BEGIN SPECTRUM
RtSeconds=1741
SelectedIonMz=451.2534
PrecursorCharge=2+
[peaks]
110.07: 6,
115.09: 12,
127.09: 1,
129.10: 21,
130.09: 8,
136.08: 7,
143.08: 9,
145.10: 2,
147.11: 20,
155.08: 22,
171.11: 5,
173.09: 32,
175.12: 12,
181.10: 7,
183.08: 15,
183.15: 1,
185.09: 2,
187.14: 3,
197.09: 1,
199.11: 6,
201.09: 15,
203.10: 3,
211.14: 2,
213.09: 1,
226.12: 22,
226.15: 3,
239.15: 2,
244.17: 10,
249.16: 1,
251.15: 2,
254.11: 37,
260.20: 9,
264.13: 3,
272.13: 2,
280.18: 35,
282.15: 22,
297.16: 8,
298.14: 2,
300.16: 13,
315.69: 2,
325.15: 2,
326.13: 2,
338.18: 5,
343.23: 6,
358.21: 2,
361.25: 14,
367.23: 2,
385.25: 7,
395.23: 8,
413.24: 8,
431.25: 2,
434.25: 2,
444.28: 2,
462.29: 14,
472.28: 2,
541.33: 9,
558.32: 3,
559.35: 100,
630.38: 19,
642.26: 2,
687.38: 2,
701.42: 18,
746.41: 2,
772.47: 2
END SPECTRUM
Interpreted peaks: 147.11 (y1 +K); 260.20 (y2 +L); 361.25 (y3 +T); 462.29 (y4 +T); 559.35 (y5 +P); 280.18 (y5^2+); 630.38 (y6 +A); 315.69 (y6^2+); 701.42 (y7 +A); 201.09 (b2 +EA); 272.13 (b3 +A); 129.10 (y1-H2O); 130.09 (y1-NH3); 343.23 (y3-H2O); 444.28 (y4-H2O); 541.33 (y5-H2O); 183.08 (b2-H2O); 254.11 (b3-H2O); 325.15 (b4-H2O); 173.09 (a2); 115.09 (int AA-CO); 143.08 (int AA); 171.11 (int PT-CO); 181.10 (int PT-H2O); 185.09 (int TT-H2O); 199.11 (int PT); 203.10 (int TT); 282.15 (int PTT-H2O); 300.16 (int PTT); 413.24 (int PTTL)
Match: EAAAPTTLK
Estimated confidence: 0.99
Mods: none
Elemental formula: C39H68N10O14
Theoretical neutral mass: 900.4916 Da
Mass error: +0.7 ppm
Explained intensity: 75%
Protein: ATP synthase 24 kDa subunit, mitochondrial (LOC101262000, A0A494G8J8)
Protein positions: 36-44
Measured neutral mass: 900.492 Da
Order not fixed by the main ion series: E1-A2

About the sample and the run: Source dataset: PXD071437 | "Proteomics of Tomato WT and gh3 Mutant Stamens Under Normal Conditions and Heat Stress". The origin of the sample is Solanum lycopersicum. The peptides come from proteins digested with trypsin. Instrument: Q Exactive.